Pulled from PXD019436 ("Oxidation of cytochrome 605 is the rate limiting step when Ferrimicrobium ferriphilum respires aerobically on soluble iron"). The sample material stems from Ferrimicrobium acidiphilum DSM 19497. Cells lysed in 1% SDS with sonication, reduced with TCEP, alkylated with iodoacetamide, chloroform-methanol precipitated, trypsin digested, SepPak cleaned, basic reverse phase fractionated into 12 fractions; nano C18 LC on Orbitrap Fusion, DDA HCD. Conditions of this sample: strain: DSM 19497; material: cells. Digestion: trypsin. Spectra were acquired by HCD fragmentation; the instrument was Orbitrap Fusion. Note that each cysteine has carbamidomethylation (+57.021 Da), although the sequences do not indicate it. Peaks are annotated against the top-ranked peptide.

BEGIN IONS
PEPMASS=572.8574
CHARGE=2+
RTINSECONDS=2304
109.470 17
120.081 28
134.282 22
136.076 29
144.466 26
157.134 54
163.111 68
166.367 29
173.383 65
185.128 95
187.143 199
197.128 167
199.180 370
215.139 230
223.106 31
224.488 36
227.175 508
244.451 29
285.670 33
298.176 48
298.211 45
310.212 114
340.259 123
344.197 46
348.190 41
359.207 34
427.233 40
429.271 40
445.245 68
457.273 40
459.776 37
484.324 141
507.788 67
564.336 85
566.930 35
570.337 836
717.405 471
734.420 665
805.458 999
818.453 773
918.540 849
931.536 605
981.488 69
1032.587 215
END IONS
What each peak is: y4 = 484.324, y6 = 734.420, y7 = 805.458, y8 = 918.540, y8++ = 459.776, b2 = 227.175, b3 = 340.259, a2 = 199.180, int(IA-CO) = 157.134, int(IA) = 185.128, int(SPL) = 298.176, int(LIA) = 298.211, int(PLV) = 310.212, int(IAY) = 348.190, Y immonium = 136.076
Candidate: LLIAYSPLVR
Conf.: 90%
Other possibilities: -
Molecular formula: C55H93N13O13
Monoisotopic mass: 1143.7016 Da
Backbone bonds with an ion: 4 of 9
Neutral mass: 1143.700 Da
Order taken from the database: Y5-S6, P7-R10
Further peaks fit a co-eluting peptide: ITLTFPALNR (2+), giving b2 = 215.139, b4 = 429.271, y5 = 570.337, y6 = 717.405, y7 = 818.453, y8 = 931.536, y9 = 1032.587